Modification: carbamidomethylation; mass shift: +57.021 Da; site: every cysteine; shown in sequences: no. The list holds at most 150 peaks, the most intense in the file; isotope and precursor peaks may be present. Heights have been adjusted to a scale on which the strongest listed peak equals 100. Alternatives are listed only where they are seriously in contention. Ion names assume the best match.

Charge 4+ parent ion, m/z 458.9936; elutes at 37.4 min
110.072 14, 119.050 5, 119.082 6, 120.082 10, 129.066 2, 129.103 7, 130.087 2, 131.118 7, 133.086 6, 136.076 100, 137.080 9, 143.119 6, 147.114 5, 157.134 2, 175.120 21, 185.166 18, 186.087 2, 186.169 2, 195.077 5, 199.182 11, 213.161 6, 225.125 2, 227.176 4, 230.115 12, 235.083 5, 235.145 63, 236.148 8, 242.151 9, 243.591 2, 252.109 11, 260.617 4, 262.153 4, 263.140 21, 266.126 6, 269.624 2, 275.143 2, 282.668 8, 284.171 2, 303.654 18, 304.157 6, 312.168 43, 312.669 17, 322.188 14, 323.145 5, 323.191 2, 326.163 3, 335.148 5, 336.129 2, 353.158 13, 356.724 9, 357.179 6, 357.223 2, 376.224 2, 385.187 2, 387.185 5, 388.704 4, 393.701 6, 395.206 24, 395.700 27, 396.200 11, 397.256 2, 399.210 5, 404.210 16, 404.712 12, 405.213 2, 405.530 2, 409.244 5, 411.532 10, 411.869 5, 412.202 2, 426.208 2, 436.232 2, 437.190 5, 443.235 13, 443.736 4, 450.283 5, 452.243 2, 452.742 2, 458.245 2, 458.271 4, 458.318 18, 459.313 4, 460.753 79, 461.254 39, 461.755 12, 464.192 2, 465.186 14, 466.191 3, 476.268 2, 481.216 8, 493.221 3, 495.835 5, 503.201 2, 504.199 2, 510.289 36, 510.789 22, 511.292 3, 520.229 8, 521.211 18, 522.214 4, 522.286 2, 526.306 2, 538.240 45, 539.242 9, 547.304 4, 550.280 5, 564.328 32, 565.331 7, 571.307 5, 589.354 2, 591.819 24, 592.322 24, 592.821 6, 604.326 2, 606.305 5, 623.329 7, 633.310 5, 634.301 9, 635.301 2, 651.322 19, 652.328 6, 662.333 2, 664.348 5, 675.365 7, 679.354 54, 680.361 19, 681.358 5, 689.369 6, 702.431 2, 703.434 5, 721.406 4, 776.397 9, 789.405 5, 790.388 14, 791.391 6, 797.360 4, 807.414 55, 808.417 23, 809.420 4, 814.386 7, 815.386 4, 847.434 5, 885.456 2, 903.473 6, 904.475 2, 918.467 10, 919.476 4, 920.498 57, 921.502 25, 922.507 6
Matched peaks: {"175.120": "y1", "322.188": "y2", "450.283": "y3", "564.328": "y4", "282.668": "y4^2", "679.354": "y5", "807.414": "y6", "404.210": "y6^2", "920.498": "y7", "460.753": "y7^2", "510.289": "y8^2", "591.819": "y9^2", "353.158": "b3", "481.216": "b4", "538.240": "b5", "269.624": "b5^2", "651.322": "b6", "326.163": "b6^2", "814.386": "b7", "547.304": "y4-NH3", "662.333": "y5-NH3", "789.405": "y6-H2O", "790.388": "y6-NH3", "395.206": "y6-H2O^2", "395.700": "y6-NH3^2", "903.473": "y7-NH3", "452.243": "y7-NH3^2", "335.148": "b3-H2O", "336.129": "b3-NH3", "464.192": "b4-NH3", "520.229": "b5-H2O", "521.211": "b5-NH3", "260.617": "b5-H2O^2", "633.310": "b6-H2O", "634.301": "b6-NH3", "797.360": "b7-NH3", "623.329": "a6", "185.166": "VL-CO internal", "186.087": "QG internal", "213.161": "VL internal", "235.145": "YV-CO internal", "242.151": "LQ internal", "252.109": "NH internal", "263.140": "YV internal", "266.126": "HQ internal", "323.145": "HQG internal", "357.179": "LQD internal", "376.224": "IYV internal", "436.232": "HQGI internal", "437.190": "NHQG internal", "110.072": "immonium H", "120.082": "immonium F", "136.076": "immonium Y", "137.080": "immonium Y isotope", "186.169": "VL-CO internal isotope", "236.148": "YV-CO internal isotope", "323.191": "y2 isotope", "396.200": "y6-NH3^2 isotope", "404.712": "y6^2 isotope", "405.213": "y6^2 2nd isotope", "452.742": "y7-NH3^2 isotope", "461.254": "y7^2 isotope", "461.755": "y7^2 2nd isotope", "510.789": "y8^2 isotope", "511.292": "y8^2 2nd isotope", "522.214": "b5-NH3 isotope", "539.242": "b5 isotope", "565.331": "y4 isotope", "592.322": "y9^2 isotope", "592.821": "y9^2 2nd isotope", "635.301": "b6-NH3 isotope", "652.328": "b6 isotope", "680.361": "y5 isotope", "791.391": "y6-NH3 isotope", "808.417": "y6 isotope", "809.420": "y6 2nd isotope", "815.386": "b7 isotope", "904.475": "y7-NH3 isotope", "921.502": "y7 isotope", "922.507": "y7 2nd isotope"}
Match: TNHQGIYVLQDNKFR, 99%
Chemical formula: C81H125N25O24
Calculated monoisotopic mass: 1831.9329 Da
Explained intensity: 75%
Bonds covered: 12 of 14
Source protein: Trafficking protein particle complex subunit 6B (TRAPPC6B, Q86SZ2)
Protein positions: 86-100
Neutral mass: 1831.945 Da

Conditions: Organism(s): Homo sapiens. Digestion: trypsin. MS2 fragmentation method: HCD.